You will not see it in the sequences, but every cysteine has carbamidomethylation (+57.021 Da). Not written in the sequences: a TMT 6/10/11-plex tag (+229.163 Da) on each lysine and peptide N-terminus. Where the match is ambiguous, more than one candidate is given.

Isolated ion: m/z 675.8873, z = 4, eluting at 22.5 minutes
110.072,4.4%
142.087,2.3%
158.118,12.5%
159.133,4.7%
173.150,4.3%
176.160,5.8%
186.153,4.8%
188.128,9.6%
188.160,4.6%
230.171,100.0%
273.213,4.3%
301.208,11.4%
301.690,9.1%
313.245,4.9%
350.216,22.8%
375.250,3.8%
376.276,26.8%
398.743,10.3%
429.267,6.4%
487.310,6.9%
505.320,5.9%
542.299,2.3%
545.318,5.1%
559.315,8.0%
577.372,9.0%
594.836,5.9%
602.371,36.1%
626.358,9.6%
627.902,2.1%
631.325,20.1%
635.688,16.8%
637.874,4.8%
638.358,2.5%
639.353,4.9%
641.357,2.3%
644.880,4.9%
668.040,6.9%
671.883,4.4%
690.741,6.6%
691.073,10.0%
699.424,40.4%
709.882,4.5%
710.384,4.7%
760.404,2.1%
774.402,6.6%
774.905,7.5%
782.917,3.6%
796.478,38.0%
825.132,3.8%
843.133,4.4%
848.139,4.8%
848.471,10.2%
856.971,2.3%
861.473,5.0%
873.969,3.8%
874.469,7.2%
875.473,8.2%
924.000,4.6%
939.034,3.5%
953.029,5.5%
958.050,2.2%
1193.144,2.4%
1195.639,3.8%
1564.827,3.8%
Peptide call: AQSDKEATEEKPPPEK (99%)
Modifications: only the fixed ones
Calculated monoisotopic mass: 2699.5153 Da
Mass error: +1.8 ppm
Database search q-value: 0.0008
Neutral mass: 2699.520 Da
Order taken from the database: S3-D4, T8-E9
Labelled peaks: tag ion = 230.171 | y4 = 699.424 | y5 = 796.478 | y3 = 602.371 | y1 = 376.276 | y4²⁺ = 350.216 | b4 = 631.325 | b11³⁺ = 635.688 | b1 = 301.208 | y5²⁺ = 398.743 | y11-NH3²⁺ = 848.471 | y12³⁺ M+1 = 691.073 | y3²⁺ = 301.690 | y6²⁺ = 577.372 | b6²⁺ = 559.315 | b10²⁺ M+1 = 774.905 | y2-H2O = 487.310 | b12³⁺ = 668.040 | b10²⁺ = 774.402 | y12³⁺ = 690.741 | b2 = 429.267 | b7²⁺ = 594.836 | y2 = 505.320 | b11²⁺ = 953.029 | b9²⁺ M+1 = 710.384 | b9²⁺ = 709.882 | a1 = 273.213 | y11²⁺ = 856.971

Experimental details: The origin of the sample is Mus musculus. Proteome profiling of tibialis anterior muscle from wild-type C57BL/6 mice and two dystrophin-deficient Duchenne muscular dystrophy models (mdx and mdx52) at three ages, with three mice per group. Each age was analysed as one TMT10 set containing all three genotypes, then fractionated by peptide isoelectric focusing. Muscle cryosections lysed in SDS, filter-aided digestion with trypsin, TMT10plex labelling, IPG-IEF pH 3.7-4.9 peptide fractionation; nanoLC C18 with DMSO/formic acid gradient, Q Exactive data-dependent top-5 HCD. Recorded for this sample: strain: C57BL/6 background; material: tibialis anterior muscle; health: mixed: healthy and Duchenne muscular dystrophy models; time: 80 weeks of age; multiplexed genotypes: wild type, mdx, mdx52 (3 mice each); fraction: IEF fraction 59. The protein sample was treated with trypsin for digestion. Tandem mass spectra were obtained on Q Exactive by means of HCD fragmentation.